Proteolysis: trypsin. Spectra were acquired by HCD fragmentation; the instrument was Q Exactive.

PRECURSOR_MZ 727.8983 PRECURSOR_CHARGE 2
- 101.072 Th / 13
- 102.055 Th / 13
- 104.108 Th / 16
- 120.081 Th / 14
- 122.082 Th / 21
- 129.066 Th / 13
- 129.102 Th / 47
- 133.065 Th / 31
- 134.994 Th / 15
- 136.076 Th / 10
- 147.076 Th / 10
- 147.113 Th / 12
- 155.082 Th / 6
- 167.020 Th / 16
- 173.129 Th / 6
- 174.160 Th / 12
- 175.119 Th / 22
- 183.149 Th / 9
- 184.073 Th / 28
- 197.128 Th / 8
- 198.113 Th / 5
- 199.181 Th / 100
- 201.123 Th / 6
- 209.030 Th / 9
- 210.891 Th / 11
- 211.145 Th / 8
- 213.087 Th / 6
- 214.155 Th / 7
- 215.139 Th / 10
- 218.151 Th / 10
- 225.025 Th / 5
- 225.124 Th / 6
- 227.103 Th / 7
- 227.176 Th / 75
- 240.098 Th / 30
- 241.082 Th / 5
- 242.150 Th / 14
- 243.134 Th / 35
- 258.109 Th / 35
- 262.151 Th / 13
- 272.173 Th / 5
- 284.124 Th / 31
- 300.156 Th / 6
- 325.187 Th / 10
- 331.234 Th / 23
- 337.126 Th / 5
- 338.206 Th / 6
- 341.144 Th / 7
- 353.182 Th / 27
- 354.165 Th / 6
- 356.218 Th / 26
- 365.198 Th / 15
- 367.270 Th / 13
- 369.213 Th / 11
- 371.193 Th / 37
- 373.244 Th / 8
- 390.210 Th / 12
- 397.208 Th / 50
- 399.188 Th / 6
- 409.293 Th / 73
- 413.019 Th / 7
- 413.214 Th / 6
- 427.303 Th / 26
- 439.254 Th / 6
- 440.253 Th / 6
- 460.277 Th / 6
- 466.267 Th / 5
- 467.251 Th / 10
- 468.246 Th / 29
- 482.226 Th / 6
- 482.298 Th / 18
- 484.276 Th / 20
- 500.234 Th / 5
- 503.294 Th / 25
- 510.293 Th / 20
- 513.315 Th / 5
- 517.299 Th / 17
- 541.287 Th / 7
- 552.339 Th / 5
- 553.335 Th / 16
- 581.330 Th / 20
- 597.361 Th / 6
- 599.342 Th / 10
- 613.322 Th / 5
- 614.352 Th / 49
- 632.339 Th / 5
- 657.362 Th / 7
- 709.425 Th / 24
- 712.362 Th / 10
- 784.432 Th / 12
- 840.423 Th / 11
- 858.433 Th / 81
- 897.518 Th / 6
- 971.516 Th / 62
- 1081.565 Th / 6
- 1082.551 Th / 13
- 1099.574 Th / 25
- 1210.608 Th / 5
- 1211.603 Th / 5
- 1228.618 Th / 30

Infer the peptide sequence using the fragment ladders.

The precursor is at m/z 727.8983, its charge is 2+, and its neutral mass is 1453.782 Da.

y-ion ladder, read starting at the C-terminus, from H2O plus a proton (19.018):
y1 175.119: +156.101 = R
y2 262.151: +87.032 = S
y3 390.210: +128.059 = Q
y4 503.294: +113.084 = L/I
y5 632.339: +129.045 = E
y7 858.433: +226.094 = a gap that could be E + P
y8 971.516: +113.083 = L/I
y9 1099.574: +128.058 = Q
y10 1228.618: +129.044 = E
Spacing between the final y ion and MH+: 226.17 = maybe L/I + L/I

We read the b series from the N-terminus, starting from a proton (1.007):
b2 227.176: +226.169 = maybe L/I + L/I
b3 356.218: +129.042 = E
b4 484.276: +128.058 = Q
b5 597.361: +113.085 = L/I

Combined: <gap 226.169>EQL<gap 226.094>ELQSR. These steps give only the mass of each gap. Mass does not tell L from I, so L stands for either.

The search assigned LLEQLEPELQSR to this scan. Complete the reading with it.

LL accounts for the 226.169 gap (calc. 226.168).
EP accounts for the 226.094 gap (calc. 226.095).
The peptide's calculated mass is 1453.778 Da.

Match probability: 99%
Marked peaks: 101.07 Imm-Q | 102.06 Imm-E | 175.12 y1 | 199.18 a2 | 227.18 b2 | 262.15 y2 | 338.21 b3-18 | 353.18 internal-LEQ-18 | 356.22 b3 | 365.20 y6^2 | 371.19 internal-LEQ | 390.21 y3 | 466.27 b4-18 | 467.25 b4-17 | 468.25 internal-QLEP | 484.28 b4 | 500.23 internal-EQLE | 503.29 y4 | 541.29 y9-18^2 | 597.36 b5 | 632.34 y5 | 712.36 y6-17 | 840.42 y7-18 | 858.43 y7 | 971.52 y8 | 1081.57 y9-18 | 1082.55 y9-17 | 1099.57 y9 | 1210.61 y10-18 | 1211.60 y10-18+i | 1228.62 y10